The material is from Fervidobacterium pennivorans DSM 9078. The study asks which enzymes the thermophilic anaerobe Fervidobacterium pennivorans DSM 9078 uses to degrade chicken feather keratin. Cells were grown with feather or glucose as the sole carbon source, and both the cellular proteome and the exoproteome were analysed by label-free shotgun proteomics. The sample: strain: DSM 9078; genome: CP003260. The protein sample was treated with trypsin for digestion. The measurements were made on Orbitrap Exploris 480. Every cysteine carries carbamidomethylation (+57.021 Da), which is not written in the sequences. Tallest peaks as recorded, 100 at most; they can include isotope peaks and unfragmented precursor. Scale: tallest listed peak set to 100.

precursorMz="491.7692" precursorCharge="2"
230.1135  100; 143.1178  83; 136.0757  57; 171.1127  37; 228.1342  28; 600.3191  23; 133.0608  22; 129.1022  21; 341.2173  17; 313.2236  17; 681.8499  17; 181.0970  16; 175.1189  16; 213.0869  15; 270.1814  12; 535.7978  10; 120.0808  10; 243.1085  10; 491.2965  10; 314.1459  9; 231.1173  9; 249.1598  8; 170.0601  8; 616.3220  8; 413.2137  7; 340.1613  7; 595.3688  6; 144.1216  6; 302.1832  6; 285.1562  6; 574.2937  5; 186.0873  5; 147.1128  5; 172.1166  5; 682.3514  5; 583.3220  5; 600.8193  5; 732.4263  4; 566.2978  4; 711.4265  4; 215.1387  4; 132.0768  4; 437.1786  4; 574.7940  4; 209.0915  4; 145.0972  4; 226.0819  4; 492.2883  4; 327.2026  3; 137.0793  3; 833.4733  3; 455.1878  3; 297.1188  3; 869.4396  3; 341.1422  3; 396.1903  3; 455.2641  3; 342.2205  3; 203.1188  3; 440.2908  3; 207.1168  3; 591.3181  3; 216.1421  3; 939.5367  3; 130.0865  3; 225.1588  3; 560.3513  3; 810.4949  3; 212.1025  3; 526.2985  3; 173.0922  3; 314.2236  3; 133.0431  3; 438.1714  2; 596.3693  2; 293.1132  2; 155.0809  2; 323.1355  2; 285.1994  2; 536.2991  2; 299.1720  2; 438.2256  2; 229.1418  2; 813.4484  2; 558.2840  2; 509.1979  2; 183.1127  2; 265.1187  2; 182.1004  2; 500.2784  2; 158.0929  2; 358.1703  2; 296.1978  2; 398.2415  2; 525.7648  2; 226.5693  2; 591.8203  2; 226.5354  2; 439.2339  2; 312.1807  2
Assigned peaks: [(133.0608, "y1"), (143.1178, "a2"), (144.1216, "a2+i"), (158.0929, "AN-CO internal"), (171.1127, "b2"), (172.1166, "b2+i"), (186.0873, "AN internal"), (212.1025, "y2-H2O"), (213.0869, "y2-NH3"), (228.1342, "b3"), (230.1135, "y2"), (231.1173, "y2+i"), (243.1085, "NQ internal"), (270.1814, "VGI internal"), (285.1562, "VAN internal"), (313.2236, "a4"), (314.1459, "ANQ internal"), (314.2236, "a4+i"), (340.1613, "y3-H2O"), (341.1422, "y3-NH3"), (341.2173, "b4"), (342.2205, "b4+i"), (358.1703, "y3"), (398.2415, "IVAN internal"), (413.2137, "VANQ internal"), (440.2908, "b5"), (455.1878, "y4-NH3")]
Plausible peptides:
1) AVGIVANQPN | 99%
Molecular formula: C42H71N13O14; Explained intensity: 52%; Bonds covered: 7 of 9; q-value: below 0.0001; Precursor neutral mass: 981.524 Da; Order not fixed by the main ion series: A1-V2, A6-N7